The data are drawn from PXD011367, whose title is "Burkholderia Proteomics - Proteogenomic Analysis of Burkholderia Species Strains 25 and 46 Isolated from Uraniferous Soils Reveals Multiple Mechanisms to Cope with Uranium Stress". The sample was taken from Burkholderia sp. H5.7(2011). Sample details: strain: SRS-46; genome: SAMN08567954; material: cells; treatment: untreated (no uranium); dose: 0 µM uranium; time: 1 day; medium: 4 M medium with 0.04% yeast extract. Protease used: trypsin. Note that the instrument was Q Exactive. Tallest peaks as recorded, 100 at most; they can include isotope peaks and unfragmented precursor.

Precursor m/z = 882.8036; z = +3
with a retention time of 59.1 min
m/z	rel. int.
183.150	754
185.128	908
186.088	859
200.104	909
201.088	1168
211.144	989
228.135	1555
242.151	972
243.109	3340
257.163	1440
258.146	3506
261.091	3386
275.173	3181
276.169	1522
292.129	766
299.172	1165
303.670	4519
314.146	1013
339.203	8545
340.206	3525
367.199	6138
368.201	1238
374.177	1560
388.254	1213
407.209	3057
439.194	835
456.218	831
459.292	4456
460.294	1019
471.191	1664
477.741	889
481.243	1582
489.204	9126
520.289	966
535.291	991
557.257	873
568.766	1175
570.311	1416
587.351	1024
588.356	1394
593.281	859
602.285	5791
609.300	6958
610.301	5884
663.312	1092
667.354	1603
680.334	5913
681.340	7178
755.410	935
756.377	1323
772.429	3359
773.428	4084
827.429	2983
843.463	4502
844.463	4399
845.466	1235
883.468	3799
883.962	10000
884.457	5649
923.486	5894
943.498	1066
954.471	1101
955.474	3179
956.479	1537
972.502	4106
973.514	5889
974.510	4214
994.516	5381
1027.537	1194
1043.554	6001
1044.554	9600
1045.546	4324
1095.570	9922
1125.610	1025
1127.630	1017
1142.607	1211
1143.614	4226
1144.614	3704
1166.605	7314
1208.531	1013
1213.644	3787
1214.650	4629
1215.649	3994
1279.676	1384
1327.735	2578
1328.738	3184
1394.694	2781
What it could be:
* [-17.0265]-QAAINQAQGEAAAILAVAEANAQAIQK (0.99)
Modifications: cyclisation to pyroglutamate on the N-terminus
Molecular formula: C113H188N34O39
Mass error: +4.4 ppm
Bonds covered: 14 of 26
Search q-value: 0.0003
Observed mass: 2645.389 Da
Residues the ladder does not order: Q1-I4, Q8-L15, N21-A22, Q26-K27
Assigned peaks:
ion	m/z
int(AVA)	242.15
y2-H2O	257.16
y2-NH3	258.15
y2	275.17
int(AIN)	299.17
int(NQA)	314.15
a4	339.20
a4 isotope	340.21
b4	367.20
b4 isotope	368.20
y3	388.25
y4	459.29
y4 isotope	460.29
b5	481.24
y5	587.35
b6	609.30
b7-NH3	663.31
b7	680.33
y7-NH3	755.41
y7	772.43
y8	843.46
y8 isotope	844.46
y8 2nd isotope	845.47
y9-NH3	955.47
y9-NH3 isotope	956.48
y9	972.50
y10	1043.55
y11-NH3	1125.61
y11	1142.61
y12	1213.64
y12 isotope	1214.65
y12 2nd isotope	1215.65